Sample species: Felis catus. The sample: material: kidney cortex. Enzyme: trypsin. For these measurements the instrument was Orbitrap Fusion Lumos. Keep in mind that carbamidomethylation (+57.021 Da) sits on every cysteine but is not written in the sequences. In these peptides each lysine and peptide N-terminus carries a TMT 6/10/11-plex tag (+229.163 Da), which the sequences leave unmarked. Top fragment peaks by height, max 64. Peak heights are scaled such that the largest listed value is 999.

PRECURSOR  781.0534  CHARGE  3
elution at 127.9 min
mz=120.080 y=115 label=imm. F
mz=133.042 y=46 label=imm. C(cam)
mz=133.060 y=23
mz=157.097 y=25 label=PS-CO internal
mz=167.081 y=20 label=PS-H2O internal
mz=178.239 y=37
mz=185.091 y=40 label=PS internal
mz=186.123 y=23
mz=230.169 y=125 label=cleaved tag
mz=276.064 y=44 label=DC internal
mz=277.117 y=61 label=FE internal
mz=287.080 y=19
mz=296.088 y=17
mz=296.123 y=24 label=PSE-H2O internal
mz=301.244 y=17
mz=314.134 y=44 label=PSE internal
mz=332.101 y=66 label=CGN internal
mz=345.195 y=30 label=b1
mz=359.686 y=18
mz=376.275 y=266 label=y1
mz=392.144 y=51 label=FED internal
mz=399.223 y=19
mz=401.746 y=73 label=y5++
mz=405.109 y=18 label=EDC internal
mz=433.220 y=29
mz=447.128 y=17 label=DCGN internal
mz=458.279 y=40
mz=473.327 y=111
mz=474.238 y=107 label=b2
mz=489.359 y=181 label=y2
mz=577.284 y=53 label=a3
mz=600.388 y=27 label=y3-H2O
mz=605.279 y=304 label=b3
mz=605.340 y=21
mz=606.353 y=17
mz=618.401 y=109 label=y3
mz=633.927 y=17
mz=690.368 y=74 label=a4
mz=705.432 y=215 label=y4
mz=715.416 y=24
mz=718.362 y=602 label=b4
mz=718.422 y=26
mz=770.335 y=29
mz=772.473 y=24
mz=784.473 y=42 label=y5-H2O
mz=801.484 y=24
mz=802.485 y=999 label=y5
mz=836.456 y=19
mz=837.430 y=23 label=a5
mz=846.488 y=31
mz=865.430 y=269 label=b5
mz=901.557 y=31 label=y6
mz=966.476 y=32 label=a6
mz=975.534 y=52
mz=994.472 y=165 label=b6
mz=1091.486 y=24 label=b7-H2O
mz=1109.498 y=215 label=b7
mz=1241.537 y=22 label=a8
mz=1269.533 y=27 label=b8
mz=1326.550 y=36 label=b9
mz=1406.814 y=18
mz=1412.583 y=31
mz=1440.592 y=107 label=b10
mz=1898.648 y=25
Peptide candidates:
1) DEMIFEDCGNVPSEIK 99%
Theoretical neutral mass: 2340.1383 Da
Matched intensity: 87%
Taxon: Felis catus
Precursor neutral mass: 2340.138 Da
Residues the ladder does not order: none